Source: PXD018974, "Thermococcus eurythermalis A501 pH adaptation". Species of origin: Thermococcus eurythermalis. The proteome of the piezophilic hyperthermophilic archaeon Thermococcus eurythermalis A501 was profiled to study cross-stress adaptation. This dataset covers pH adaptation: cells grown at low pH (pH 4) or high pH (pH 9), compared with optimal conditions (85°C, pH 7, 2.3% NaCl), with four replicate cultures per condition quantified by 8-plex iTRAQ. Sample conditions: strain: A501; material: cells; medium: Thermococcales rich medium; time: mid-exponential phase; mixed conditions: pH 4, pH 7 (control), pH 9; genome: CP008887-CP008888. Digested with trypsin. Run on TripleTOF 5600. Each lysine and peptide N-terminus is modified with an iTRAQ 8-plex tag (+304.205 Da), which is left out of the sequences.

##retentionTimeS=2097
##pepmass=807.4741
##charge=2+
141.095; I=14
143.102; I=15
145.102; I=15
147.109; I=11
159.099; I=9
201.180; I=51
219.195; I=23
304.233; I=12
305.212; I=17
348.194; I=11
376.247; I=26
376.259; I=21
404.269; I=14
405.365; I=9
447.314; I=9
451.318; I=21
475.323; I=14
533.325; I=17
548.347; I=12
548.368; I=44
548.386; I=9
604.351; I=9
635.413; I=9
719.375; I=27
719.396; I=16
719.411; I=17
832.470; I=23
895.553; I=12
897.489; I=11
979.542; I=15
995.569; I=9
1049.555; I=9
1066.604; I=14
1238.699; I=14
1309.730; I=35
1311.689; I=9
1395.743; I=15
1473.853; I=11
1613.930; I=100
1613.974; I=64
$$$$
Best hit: AVEDLFSPK
Confidence: 90%
Modifications: only the fixed ones
Calculated monoisotopic mass: 1612.9286 Da
Backbone bonds with an ion: 8 of 8
Protein match: Uncharacterized protein (TEU_02130, A0A097QRZ5)
Residues: 167-175
Protein's organism: Thermococcus eurythermalis
Annotated peaks: 1613.930 = precursor+; 548.368 = y2+; 376.247 = b1+; 832.470 = b5+; 451.318 = y1+; 305.212 = cleaved tag; 719.396 = b4+; 979.542 = b6+; 475.323 = b2+; 1238.699 = y8+; 1066.604 = b7+; 895.553 = y5+; 348.194 = int LFS; 447.314 = a2+; 604.351 = b3+; 635.413 = y3+